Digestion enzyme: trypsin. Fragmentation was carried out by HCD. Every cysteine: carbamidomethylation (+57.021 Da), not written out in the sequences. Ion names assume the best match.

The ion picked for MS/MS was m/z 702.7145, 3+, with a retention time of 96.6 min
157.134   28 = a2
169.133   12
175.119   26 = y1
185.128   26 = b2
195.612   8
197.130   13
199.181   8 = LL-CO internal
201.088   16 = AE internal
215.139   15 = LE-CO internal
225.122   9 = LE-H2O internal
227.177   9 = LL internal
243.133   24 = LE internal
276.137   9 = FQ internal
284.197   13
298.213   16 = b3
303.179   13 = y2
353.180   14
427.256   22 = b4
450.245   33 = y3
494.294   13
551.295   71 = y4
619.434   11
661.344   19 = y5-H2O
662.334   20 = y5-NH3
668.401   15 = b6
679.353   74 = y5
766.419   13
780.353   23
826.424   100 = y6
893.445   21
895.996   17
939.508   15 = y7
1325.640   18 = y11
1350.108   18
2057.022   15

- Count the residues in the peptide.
  Residue count: 18.

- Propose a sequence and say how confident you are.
  ALLELQLGAEELFQTFQR 99%

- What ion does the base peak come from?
  m/z 826.424 represents y6, namely the last 6 residues (FQTFQR), charge 1+.

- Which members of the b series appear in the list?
  b2, b3, b4 and b6.